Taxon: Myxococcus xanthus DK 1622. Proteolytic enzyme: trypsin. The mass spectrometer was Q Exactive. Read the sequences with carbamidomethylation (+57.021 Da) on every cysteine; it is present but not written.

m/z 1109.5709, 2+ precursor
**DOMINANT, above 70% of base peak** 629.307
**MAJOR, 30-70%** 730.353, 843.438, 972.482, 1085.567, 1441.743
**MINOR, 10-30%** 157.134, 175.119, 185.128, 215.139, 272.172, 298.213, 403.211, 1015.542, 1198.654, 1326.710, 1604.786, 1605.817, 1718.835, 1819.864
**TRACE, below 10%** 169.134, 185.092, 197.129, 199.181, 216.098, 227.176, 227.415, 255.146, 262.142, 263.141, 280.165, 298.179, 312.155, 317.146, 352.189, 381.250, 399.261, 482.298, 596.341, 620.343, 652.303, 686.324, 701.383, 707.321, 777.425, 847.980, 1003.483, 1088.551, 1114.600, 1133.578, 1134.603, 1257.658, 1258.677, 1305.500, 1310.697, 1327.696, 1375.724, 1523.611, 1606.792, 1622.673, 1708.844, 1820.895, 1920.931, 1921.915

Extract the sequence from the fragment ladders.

The precursor appears at m/z 1109.5709 with charge 2+; its neutral mass is 2217.127 Da.

In the y series, reading runs from the C-terminus and begins at water plus a proton (19.018):
y1 175.119: +156.101 = R
y2 272.172: +97.053 = P
y3 403.211: +131.039 = M
y5 629.307: +226.096 = a gap that fits E + P (order open)
y6 730.353: +101.046 = T
y7 843.438: +113.085 = L/I
y8 972.482: +129.044 = E
y9 1085.567: +113.085 = L/I
y10 1198.654: +113.087 = L/I
y11 1326.710: +128.056 = Q
y12 1441.743: +115.033 = D
y14 1718.835: +277.092 = a gap that fits N + Y (order open)
y16 1920.931: +202.096 = a gap that fits A + M, or T + T (order open)
Mass difference, last y ion to MH+: 297.20 = residues not identified by this step

Reading the b ions from the N-terminus, with a proton (1.007) as the start:
b2 185.128: +184.121 = a gap that fits A + L/I (order open)
b3 298.213: +113.085 = L/I
b4 399.261: +101.048 = T
b? 777.425: +378.164 = residues not identified by this step
b? 1133.578: +356.153 = residues not identified by this step
b? 1375.724: +242.146 = a gap that fits E + L/I, or K + N (order open)

Joining the ladders at b 399.261 and y 1718.835: 101.05 = T

These steps get as far as <184.121>LTT<277.092>DQLLELT<226.096>MPR, leaving the gaps open. Mass does not tell L from I, so L stands for either.

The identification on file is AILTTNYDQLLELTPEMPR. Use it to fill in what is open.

The gap of 184.121 is AI, calculated 184.121.
The gap of 277.092 is NY, calculated 277.106.
The gap of 226.096 is PE, calculated 226.095.
The whole peptide comes to 2217.135 Da, against 2217.127 measured.

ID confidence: firm
Ion assignments:
| m/z | ion |
|---|---|
| 157.13 | a2 |
| 175.12 | y1 |
| 185.13 | b2 |
| 197.13 | internal LT-18 |
| 199.18 | internal IL-28 |
| 215.14 | internal LT |
| 216.10 | internal TN |
| 227.18 | internal IL |
| 255.15 | y2-17 |
| 272.17 | y2 |
| 298.21 | b3 |
| 317.15 | internal TTN |
| 381.25 | b4-18 |
| 399.26 | b4 |
| 403.21 | y3 |
| 482.30 | b5-18 |
| 596.34 | b6-18 |
| 629.31 | y5 |
| 730.35 | y6 |
| 777.43 | b7 |
| 843.44 | y7 |
| 972.48 | y8 |
| 1003.48 | b9-17 |
| 1085.57 | y9 |
| 1133.58 | b10 |
| 1198.65 | y10 |
| 1326.71 | y11 |
| 1375.72 | b12 |
| 1441.74 | y12 |
| 1604.79 | y13 |
| 1718.84 | y14 |
| 1920.93 | y16 |